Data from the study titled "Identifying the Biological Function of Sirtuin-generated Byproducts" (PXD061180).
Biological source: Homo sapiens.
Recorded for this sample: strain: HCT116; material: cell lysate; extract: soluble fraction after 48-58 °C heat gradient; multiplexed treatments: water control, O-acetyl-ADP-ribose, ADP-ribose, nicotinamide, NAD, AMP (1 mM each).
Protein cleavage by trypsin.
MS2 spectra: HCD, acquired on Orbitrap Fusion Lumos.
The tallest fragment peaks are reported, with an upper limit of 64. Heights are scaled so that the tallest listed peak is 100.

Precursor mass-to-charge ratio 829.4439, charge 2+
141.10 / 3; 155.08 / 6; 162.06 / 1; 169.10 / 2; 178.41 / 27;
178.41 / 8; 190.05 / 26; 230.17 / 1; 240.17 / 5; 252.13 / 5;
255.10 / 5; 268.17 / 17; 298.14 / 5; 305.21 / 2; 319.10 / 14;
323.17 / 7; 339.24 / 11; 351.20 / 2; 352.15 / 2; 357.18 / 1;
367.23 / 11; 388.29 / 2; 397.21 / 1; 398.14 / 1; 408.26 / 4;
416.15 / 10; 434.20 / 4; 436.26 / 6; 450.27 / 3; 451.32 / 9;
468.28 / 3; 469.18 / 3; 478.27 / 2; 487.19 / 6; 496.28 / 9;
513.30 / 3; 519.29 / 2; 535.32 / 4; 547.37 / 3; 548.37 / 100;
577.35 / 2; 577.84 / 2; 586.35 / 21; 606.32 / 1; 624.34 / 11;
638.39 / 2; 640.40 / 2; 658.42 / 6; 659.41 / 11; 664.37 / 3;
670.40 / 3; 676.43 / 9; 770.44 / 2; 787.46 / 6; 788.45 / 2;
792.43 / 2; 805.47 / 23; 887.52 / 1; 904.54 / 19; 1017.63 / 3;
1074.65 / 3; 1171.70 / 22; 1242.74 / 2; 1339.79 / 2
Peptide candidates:
1. [+42.0106]-M[+15.9949]EPAPGLVEQPK[+304.2071] (99%)
Modifications: acetylation on the N-terminus, oxidation on M1 and a TMTpro tag on K12 | Molecular formula: C67[13C]7H121N15[15N]2O23S | Calculated monoisotopic mass: 1656.8717 Da | Error: +0.9 ppm | Share of listed intensity explained: 80% | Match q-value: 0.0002 | Source protein: Probable inactive tRNA-specific adenosine deaminase-like protein 3 (ADAT3, Q96EY9) | Protein positions: 1-12 | Species: Homo sapiens
Ions assigned:
internal-PA-CO	141.10
internal-PG	155.08
a1	162.06
internal-PA	169.10
b1	190.05
b2-CH4SO	255.10
internal-PGL	268.17
internal-EPA	298.14
tag ion	305.21
b2	319.10
internal-PAPG	323.17
b3-CH4SO	352.15
internal-VEQ	357.18
internal-PGLV	367.23
b3-H2O	398.14
b3	416.15
internal-PAPGL	436.26
y1	451.32
b4-H2O	469.18
b4	487.19
internal-PGLVE	496.28
internal-PAPGLV	535.32
y2	548.37
y8-H2O²⁺	577.35
y8-NH3²⁺	577.84
y8²⁺	586.35
internal-PGLVEQ	624.34
y3-H2O	658.42
y3-NH3	659.41
y10²⁺	670.40
y3	676.43
y4-H2O	787.46
y4-NH3	788.45
y4	805.47
y5-NH3	887.52
y5	904.54
y6	1017.63
y7	1074.65
y8	1171.70
y9	1242.74
y10	1339.79